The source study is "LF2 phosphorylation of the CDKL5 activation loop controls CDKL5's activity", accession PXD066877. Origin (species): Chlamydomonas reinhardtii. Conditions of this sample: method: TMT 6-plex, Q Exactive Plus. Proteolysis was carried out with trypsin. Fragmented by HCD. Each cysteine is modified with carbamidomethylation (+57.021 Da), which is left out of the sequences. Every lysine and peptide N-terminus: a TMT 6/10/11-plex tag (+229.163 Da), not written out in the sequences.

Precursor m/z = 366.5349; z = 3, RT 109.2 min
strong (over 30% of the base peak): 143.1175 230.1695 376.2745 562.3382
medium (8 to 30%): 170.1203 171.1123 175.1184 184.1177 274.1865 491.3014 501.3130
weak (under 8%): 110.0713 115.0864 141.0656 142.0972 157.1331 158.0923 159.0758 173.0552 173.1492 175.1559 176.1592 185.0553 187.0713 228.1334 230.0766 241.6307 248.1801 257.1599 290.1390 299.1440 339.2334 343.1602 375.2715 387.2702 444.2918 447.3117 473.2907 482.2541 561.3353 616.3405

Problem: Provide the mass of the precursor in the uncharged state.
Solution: 1096.583 Da; that is (m/z − 1.00728) times 3.

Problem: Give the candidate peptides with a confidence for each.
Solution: HDDGGIVR
Assignment confidence: 99%

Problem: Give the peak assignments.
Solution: 110.0713 H immonium, 158.0923 y(1)-NH3, 175.1184 y(1), 184.1177 b(1)²⁺, 230.1695 intact tag, 241.6307 b(2)²⁺, 257.1599 y(2)-NH3, 274.1865 y(2), 290.1390 b(3)-H2O²⁺, 299.1440 b(3)²⁺, 339.2334 a(1), 387.2702 y(3), 444.2918 y(4), 482.2541 b(2), 501.3130 y(5), 616.3405 y(6)

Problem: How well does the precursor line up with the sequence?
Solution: Theory gives m/z 366.5349; the error is then +0.1 ppm.

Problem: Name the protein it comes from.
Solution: Intraflagellar transport protein 144 (IFT144, A9XPA7), residues 525 to 532.

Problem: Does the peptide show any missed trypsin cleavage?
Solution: Count: 0.